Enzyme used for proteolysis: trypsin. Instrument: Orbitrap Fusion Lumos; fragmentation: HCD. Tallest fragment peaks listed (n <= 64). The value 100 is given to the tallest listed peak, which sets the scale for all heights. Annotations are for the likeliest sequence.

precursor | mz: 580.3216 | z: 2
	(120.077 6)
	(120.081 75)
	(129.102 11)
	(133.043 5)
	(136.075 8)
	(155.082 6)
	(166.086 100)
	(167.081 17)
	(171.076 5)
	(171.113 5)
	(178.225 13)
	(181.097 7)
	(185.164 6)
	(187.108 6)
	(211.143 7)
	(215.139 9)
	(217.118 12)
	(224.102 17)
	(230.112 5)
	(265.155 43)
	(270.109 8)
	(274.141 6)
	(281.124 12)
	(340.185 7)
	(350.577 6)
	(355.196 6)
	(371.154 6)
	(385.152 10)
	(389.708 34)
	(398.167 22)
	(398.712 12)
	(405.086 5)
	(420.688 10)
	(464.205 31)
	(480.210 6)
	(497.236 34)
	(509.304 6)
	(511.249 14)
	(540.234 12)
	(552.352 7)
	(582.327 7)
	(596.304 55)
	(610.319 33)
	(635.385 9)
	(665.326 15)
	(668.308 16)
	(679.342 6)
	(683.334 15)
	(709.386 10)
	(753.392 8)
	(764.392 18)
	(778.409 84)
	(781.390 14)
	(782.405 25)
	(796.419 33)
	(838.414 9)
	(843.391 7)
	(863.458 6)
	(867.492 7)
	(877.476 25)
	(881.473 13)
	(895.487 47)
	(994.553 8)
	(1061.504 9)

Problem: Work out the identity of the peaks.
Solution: y1 +F 166.086, y2 +V 265.155, b2 +IP 211.143, b5 +GDQ 511.249, b6 +V 610.319, b7 +V 709.386, b8 +S 796.419, b9 +V 895.487, b10 +V 994.553, b8-H2O 778.409, b9-H2O 877.476, a6 582.327, a9 867.492, int PG 155.082, int VS 187.108, int PGD 270.109, int PGDQ 398.167, int PGDQV 497.236, int PGDQVV 596.304, Imm-F 120.081

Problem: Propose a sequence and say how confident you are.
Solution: IPGDQVVSVVF (very high)

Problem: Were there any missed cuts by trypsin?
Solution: There are none.